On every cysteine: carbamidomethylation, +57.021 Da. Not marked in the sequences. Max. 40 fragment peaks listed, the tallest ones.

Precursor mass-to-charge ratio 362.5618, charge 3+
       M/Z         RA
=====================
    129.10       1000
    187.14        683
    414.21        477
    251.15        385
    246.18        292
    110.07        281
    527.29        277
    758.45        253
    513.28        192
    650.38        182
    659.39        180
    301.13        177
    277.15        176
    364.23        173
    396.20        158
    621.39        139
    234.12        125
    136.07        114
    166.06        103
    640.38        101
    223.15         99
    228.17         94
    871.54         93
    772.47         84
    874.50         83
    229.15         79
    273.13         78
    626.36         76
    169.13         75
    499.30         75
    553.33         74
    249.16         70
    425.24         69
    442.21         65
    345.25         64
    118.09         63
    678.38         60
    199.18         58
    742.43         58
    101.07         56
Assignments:
110.07  imm H
118.09  y1
136.07  imm Y
187.14  a2
228.17  y2-18
229.15  y2-17
246.18  y2
345.25  y3
364.23  internal LLH
414.21  internal LHY
513.28  internal HYLV
527.29  internal LLHY
621.39  y5
758.45  y6
871.54  y7
Plausible peptides:
  TLLHYLVKV (0.99)
Modifications: none | Precursor mass error: -0.8 ppm | Residues whose order the peaks leave open: T1-L2, Y5-L6

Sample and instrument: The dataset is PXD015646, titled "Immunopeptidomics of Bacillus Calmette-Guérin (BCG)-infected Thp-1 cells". The sample: organism: Homo sapiens infected with Mycobacterium bovis BCG; strain: THP-1; material: macrophage-like cells (PMA-differentiated); treatment: infection with BCG-GFP; extract: HLA class I-bound peptides (W6/32 immunoprecipitation); fraction: pooled odd HPLC fractions. Sample preparation did not include digestion with a protease. Acquired on Orbitrap Fusion Lumos.